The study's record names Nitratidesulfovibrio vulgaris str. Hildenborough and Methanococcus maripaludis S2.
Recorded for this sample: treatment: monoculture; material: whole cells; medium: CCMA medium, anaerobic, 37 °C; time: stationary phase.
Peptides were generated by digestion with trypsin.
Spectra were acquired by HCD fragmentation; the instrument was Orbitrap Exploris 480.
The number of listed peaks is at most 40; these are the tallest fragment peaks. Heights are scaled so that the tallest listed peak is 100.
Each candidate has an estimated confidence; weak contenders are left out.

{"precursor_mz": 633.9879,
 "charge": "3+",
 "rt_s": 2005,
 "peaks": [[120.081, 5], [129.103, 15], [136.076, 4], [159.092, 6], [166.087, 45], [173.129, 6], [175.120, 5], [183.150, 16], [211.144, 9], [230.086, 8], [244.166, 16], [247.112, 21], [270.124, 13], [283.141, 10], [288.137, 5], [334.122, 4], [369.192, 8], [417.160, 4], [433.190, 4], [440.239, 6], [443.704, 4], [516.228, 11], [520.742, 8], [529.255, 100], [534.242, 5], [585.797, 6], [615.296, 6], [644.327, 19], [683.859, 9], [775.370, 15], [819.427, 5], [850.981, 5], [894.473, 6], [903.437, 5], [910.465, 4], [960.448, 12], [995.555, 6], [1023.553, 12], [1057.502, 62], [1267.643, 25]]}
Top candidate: VM[+15.9949]WTVPLPGQMGFHQR (confidence 99%)
Modifications: oxidation on M2
Elemental formula: C86H130N24O21S2
Theoretical neutral mass: 1898.9284 Da
Explained intensity: 74%
Backbone bonds with an ion: 12 of 15
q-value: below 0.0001
Source protein: Large ribosomal subunit protein uL3 (rpl3, Q6LX10)
Protein's organism: Methanococcus maripaludis
Neutral mass: 1898.942 Da
Residues whose order the peaks leave open: V1-M2, G12-F13, H14-Q15
Peak identities: {"y1 +R": 175.120, "y3 +HQ": 440.239, "y5 +GF": 644.327, "y6 +M": 775.370, "y7 +Q": 903.437, "y8 +G": 960.448, "y9 +P": 1057.502, "y9²⁺": 529.255, "y10²⁺ +L": 585.797, "y11 +P": 1267.643, "y12²⁺ +V": 683.859, "b2 +VM[+15.9949]": 247.112, "b3 +W": 433.190, "b4 +T": 534.242, "y7-NH3²⁺": 443.704, "y9-NH3²⁺": 520.742, "b3-CH4SO": 369.192, "b4-H2O": 516.228, "b5-H2O": 615.296, "int. PL-CO": 183.150, "int. PL": 211.144, "int. WT-H2O": 270.124, "int. PGQ": 283.141, "int. WT": 288.137, "int. M[+15.9949]W": 334.122, "F immonium": 120.081, "W immonium": 159.092}